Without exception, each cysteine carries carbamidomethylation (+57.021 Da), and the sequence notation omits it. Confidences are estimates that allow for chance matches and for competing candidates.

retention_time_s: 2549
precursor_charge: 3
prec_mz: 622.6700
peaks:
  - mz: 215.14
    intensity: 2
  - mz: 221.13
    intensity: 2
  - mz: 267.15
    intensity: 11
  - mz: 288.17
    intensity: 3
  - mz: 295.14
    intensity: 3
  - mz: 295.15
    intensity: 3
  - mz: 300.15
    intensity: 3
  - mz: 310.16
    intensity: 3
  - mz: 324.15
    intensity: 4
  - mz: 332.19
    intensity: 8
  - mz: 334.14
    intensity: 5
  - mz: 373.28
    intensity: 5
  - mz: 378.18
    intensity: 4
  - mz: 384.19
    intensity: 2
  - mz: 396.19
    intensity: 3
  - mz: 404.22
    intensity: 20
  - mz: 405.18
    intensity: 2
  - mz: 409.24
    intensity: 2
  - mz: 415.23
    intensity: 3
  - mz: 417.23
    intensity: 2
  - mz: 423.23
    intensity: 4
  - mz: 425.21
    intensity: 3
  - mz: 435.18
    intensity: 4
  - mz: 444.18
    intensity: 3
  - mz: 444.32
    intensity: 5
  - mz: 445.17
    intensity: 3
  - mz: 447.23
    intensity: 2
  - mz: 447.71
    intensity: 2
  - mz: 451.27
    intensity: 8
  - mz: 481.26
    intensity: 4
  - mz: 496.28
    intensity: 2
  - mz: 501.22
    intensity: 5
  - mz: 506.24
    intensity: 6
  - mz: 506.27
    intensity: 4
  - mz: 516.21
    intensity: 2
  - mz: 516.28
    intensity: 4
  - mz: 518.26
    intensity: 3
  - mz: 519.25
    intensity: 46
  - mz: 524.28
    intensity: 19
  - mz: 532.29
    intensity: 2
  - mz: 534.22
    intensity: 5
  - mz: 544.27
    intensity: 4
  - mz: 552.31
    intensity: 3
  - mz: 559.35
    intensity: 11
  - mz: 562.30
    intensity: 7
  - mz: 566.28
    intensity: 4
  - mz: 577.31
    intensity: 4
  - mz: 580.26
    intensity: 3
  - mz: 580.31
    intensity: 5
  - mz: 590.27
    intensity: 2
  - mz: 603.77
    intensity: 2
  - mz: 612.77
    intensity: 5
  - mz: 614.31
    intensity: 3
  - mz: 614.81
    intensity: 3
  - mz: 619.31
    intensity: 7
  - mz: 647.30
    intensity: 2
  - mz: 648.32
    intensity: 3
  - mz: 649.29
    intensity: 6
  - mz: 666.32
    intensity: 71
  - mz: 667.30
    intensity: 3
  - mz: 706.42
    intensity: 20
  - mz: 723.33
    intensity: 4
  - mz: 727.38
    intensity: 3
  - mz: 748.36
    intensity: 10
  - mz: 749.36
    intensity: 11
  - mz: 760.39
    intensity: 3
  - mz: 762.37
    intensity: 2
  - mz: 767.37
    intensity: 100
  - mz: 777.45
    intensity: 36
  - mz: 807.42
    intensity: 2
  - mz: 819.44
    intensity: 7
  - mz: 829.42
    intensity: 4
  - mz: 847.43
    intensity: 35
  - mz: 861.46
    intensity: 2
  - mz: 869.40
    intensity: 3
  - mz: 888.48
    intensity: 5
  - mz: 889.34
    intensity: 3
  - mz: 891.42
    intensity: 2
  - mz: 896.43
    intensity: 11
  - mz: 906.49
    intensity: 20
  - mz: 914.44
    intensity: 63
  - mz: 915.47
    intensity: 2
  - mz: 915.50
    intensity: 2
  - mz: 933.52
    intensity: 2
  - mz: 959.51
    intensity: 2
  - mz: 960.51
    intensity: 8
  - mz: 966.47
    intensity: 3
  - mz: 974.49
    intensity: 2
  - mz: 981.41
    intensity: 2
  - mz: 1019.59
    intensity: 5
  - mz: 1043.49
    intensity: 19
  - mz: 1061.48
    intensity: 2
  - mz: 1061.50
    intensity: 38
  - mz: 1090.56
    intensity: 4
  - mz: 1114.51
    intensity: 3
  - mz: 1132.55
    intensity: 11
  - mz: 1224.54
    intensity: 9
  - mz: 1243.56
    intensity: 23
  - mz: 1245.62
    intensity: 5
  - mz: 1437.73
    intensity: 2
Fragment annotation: y3 (373.28) | y4 (444.32) | y5 (559.35) | y6 (706.42) | y7 (777.45) | y8 (906.49) | y9 (1019.59) | b4 (423.23) | b5 (524.28) | b8 (847.43) | b9 (960.51) | y8-H2O (888.48) | b5-H2O (506.27) | b8-H2O (829.42) | a8 (819.44) | internal-DAL (300.15) | internal-AFD (334.14) | internal-AFDA (405.18) | internal-FDAL (447.23) | internal-PPELE (566.28)
Leading candidate: VVSHTPPELEAFDALIK
Certainty: 99%
PTMs: none
Molecular formula: C86H136N20O26
Calculated monoisotopic mass: 1864.9935 Da
Precursor error: -2.8 ppm
Matched intensity: 23%
Backbone bonds with an ion: 9 of 16
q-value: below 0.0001
Species: Caulobacter vibrioides
Measured neutral mass: 1864.988 Da

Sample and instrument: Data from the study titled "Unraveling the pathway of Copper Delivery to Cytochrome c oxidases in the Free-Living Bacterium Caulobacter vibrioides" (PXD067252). In terms of species, the sample is from Caulobacter vibrioides NA1000. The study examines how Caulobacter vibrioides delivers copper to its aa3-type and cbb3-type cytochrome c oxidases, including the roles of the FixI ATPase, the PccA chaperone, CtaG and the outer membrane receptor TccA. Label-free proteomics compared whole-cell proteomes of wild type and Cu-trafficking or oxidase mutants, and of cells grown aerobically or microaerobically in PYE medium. Sample conditions: strain: NA1000; material: whole cells. enzyme=trypsin. Instrument used: timsTOF Pro.